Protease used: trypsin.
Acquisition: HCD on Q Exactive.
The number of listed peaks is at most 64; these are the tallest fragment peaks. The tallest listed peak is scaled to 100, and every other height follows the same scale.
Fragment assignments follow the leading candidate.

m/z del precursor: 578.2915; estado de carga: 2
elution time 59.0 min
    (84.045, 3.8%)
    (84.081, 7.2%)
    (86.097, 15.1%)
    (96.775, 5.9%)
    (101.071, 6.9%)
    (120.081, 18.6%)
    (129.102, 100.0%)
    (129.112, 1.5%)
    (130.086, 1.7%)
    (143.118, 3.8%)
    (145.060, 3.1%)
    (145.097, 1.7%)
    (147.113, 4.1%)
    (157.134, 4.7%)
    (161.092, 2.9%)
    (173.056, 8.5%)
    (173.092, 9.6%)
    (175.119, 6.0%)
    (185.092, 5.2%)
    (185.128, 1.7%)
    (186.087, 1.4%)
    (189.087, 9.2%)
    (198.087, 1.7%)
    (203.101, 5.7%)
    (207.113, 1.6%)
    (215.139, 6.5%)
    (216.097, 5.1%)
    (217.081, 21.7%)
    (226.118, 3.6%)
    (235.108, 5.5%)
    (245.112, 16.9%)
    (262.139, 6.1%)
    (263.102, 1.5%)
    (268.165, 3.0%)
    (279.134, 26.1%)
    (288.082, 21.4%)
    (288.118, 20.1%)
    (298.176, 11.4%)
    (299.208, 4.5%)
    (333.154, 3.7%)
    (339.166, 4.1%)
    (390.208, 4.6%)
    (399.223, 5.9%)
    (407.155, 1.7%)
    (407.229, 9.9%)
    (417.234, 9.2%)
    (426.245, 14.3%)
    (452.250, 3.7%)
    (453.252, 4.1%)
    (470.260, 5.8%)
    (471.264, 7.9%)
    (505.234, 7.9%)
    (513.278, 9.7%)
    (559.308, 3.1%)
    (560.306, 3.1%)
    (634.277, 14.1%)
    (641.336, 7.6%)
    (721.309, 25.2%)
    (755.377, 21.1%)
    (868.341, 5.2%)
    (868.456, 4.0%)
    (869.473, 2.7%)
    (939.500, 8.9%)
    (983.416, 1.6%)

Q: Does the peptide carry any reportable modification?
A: No modifications to list.

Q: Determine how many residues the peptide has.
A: 11 residues in total.

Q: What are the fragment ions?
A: 175.119 -> y1 +R, 426.245 -> y4 +PGP, 513.278 -> y5 +S, 641.336 -> y6 +Q, 755.377 -> y7 +N, 868.456 -> y8 +L, 939.500 -> y9 +A, 217.081 -> b2 +SE, 288.118 -> b3 +A, 189.087 -> a2, 339.166 -> SPGP internal, 84.045 -> Imm-E-H2O, 86.097 -> Imm-L/I, 101.071 -> Imm-Q, 129.112 -> Imm-R

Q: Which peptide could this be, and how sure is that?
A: SEALNQSPGPR
Probability: 99%

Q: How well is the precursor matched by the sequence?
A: Error in ppm: +0.4 (calculated m/z 578.2913).

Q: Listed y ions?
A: y1, y4, y5, y6, y7, y8 and y9.